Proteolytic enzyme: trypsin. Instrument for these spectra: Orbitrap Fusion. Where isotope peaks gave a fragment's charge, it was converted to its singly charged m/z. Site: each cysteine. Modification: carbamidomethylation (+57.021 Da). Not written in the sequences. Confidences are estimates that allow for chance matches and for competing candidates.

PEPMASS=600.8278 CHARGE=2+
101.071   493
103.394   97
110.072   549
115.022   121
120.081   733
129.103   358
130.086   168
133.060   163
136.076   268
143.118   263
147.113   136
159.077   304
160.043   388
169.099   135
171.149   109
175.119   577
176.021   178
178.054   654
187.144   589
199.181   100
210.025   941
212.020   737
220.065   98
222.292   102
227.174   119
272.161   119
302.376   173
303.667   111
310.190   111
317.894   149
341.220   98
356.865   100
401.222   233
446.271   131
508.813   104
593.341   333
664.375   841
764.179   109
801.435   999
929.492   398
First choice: SALQHAFALSR
Reliability: 0.99
Competing matches: n/a
Modifications: none
Calculated monoisotopic mass: 1199.6411 Da
Bond coverage: 7 of 10
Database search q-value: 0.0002
Neutral mass: 1199.641 Da
Residues whose order the peaks leave open: S1-A2, A8-S10
Explained peaks: y(7) 801.435, y(6) 664.375, imm. F 120.081, y(1) 175.119, imm. H 110.072, imm. Q 101.071, y(8) 929.492, y(5) 593.341, b(2) 159.077, y(7)^2+ 401.222, y(4) 446.271, b(3) 272.161